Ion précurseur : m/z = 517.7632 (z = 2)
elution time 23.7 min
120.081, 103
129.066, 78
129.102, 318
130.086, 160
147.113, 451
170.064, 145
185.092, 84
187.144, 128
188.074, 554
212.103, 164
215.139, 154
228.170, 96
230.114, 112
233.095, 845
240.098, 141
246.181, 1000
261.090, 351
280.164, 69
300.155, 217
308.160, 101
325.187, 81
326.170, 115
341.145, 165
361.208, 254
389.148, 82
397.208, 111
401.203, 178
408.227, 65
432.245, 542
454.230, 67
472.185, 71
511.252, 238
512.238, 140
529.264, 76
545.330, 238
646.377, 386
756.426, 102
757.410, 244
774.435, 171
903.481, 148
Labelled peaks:
| m/z | ion |
|---|---|
| 129.102 | y1-H2O+ |
| 130.086 | y1-NH3+ |
| 147.113 | y1+ |
| 187.144 | internal TI-CO |
| 212.103 | internal QT-H2O |
| 215.139 | internal TI |
| 228.170 | y2-H2O+ |
| 230.114 | internal QT |
| 233.095 | a2+ |
| 246.181 | y2+ |
| 261.090 | b2+ |
| 300.155 | internal IAD |
| 361.208 | y3+ |
| 389.148 | b3+ |
| 401.203 | internal TIAD |
| 432.245 | y4+ |
| 472.185 | b4-H2O+ |
| 545.330 | y5+ |
| 646.377 | y6+ |
| 756.426 | y7-H2O+ |
| 757.410 | y7-NH3+ |
| 774.435 | y7+ |
| 903.481 | y8+ |
Rank 1: MEQTIADVK
P(correct): 0.99
Elemental formula: C43H75N11O16S; Monoisotopic mass: 1033.5114 Da; Explained intensity: 73%; Order taken from the database: none

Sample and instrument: Sample conditions: run type: standard. Ion dissociation was performed by HCD. The peptides are synthetic standards.